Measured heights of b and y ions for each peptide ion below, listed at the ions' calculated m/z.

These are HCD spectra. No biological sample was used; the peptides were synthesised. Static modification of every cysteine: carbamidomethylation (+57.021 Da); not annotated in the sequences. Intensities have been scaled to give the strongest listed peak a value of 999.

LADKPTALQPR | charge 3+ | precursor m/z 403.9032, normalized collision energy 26
136.589(10) y2++
175.119(60) y1+
185.128(120) b2+
257.161(20) y4++
272.172(310) y2+
300.155(10) b3+
391.730(260) y7++
400.230(230) y3+
428.250(10) b4+
455.777(200) y8++
513.314(250) y4+
548.809(509) y10++
584.352(120) y5+
626.351(30) b6+
685.399(120) y6+
697.388(160) b7+
782.452(999) y7+
810.472(30) b8+

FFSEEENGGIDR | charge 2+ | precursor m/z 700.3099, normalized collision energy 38
175.119(609) y1+
290.146(110) y2+
295.144(240) b2+
382.176(40) b3+
403.230(30) y3+
460.251(90) y4+
517.273(240) y5+
631.316(380) y6+
760.358(370) y7+
889.401(420) y8+
1018.444(220) y9+
1105.476(999) y10+
1252.544(80) y11+

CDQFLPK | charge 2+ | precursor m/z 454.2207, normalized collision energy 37
147.113(270) y1+
244.166(999) y2+
276.065(200) b2+
357.250(90) y3+
404.123(340) b3+
504.318(30) y4+
551.192(70) b4+
632.377(30) y5+
747.404(40) y6+

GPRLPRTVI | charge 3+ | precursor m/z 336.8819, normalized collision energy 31
132.102(310) y1+
155.081(40) b2+
156.095(50) b3++
231.170(10) y2+
261.163(60) b5++
311.183(220) b3+
339.214(999) b6++
389.738(609) b7++
424.267(140) b4+
427.782(10) y7++
439.272(130) b8++
476.309(20) y8++
488.319(30) y4+
521.319(10) b5+
585.372(100) y5+
778.468(50) b7+

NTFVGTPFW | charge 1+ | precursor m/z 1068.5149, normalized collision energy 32
205.097(110) y1+
216.098(310) b2+
352.166(400) y2+
363.166(430) b3+
449.218(999) y3+
462.235(100) b4+
519.256(70) b5+
550.266(110) y4+
620.304(40) b6+

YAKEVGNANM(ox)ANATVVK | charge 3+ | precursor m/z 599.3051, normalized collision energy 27
147.113(330) y1+
173.128(30) y3++
235.108(150) b2+
246.181(290) y2+
345.250(110) y3+
363.203(30) b3+
381.693(110) b7++
417.211(160) b8++
425.229(140) y8++
446.297(200) y4+
474.233(260) b9++
482.250(240) y9++
492.245(130) b4+
517.334(240) y5+
517.769(80) y10++
547.750(370) b10++
591.314(240) b5+
603.301(40) y12++
631.377(709) y6+
640.290(30) b12++
648.335(80) b6+
675.809(30) b13++
702.414(999) y7+
762.378(230) b7+
781.404(120) y15++
816.922(60) y16++
833.415(210) b8+
849.450(370) y8+
947.458(160) b9+
963.493(180) y9+
1034.530(20) y10+
1094.494(20) b10+

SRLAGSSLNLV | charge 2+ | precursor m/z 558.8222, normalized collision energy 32
118.086(40) y1+
231.170(140) y2+
244.140(20) b2+
330.177(20) b7++
357.224(20) b3+
386.719(20) b8++
428.262(50) b4+
443.741(30) b9++
485.283(50) b5+
500.283(130) b10++
572.315(80) b6+
659.347(390) b7+
772.431(330) b8+
886.474(999) b9+
999.558(50) b10+

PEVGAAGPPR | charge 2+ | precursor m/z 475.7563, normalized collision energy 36
175.119(40) y1+
227.103(929) b2+
326.171(90) b3+
369.224(80) y3+
383.193(30) b4+
426.246(240) y4+
497.283(260) y5+
568.320(160) y6+
625.342(999) y7+
724.410(999) y8+
853.453(539) y9+

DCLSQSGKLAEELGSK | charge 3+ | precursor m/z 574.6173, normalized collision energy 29
147.113(90) y1+
234.145(30) y2+
276.065(440) b2+
291.166(60) y3+
389.149(50) b3+
404.250(50) y4+
476.181(20) b4+
487.779(20) y9++
495.240(20) b9++
516.290(50) y10++
533.293(50) y5+
559.806(150) y11++
623.836(100) y12++
662.336(100) y6+
667.352(999) y13++
723.894(999) y14++
733.373(140) y7+
788.370(10) b15++
803.909(100) y15++
846.457(90) y8+
876.388(10) b8+
974.552(10) y9+
1031.573(30) y10+
1118.605(60) y11+

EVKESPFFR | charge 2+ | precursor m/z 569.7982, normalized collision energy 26
175.119(70) y1+
229.118(60) b2+
322.187(20) y2+
357.213(40) b3+
455.743(999) y7++
469.256(50) y3+
486.256(110) b4+
505.277(390) y8++
566.309(410) y4+
573.288(50) b5+
653.341(689) y5+
782.383(789) y6+
910.478(320) y7+